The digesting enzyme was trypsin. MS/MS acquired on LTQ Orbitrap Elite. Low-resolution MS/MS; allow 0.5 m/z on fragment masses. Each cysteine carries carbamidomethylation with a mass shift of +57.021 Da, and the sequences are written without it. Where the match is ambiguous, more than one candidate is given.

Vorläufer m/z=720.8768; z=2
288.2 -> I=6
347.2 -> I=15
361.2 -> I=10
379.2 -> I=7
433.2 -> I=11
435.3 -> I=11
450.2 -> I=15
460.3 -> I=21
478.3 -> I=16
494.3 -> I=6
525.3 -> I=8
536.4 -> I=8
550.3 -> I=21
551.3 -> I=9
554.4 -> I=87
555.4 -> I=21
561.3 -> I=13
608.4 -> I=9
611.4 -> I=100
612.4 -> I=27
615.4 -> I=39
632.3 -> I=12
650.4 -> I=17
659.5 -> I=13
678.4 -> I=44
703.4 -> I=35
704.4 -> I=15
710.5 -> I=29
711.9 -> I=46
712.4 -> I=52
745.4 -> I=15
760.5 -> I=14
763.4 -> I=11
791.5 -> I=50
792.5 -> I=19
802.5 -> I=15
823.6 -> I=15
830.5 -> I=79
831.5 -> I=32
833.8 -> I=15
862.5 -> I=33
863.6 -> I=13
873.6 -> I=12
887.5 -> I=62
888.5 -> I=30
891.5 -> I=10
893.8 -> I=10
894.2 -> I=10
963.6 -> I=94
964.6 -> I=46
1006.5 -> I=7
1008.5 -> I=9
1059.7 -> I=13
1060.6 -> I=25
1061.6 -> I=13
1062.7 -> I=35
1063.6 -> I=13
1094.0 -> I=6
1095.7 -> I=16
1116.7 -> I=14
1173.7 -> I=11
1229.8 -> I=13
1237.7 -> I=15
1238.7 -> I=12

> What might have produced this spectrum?
#1 YGSAVTALQDFIR [very high]

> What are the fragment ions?
963.6: y8
791.5: y6
964.6: y8 M+1
711.9: p-H2O^2
678.4: y5
1062.7: y9
862.5: y7
550.3: y4
460.3: b5-H2O
792.5: y6 M+1
650.4: b7
478.3: b5
450.2: a5
745.4: b8-H2O
1063.6: y9 M+1
863.6: y7 M+1
561.3: b6-H2O
632.3: b7-H2O
435.3: y3
763.4: b8
361.2: b4-H2O
891.5: b9
551.3: y4 M+1
1006.5: b10
379.2: b4
288.2: y2

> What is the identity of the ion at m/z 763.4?
The signal at m/z 763.4 corresponds to b8, namely the first 8 residues (YGSAVTAL), charge 1+.

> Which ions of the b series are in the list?
b4, b5, b7, b8, b9 and b10.

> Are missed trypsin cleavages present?
None present.

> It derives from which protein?
Cell division coordinator CpoB (cpoB, A0A1E7YUB1), residues 170 to 182.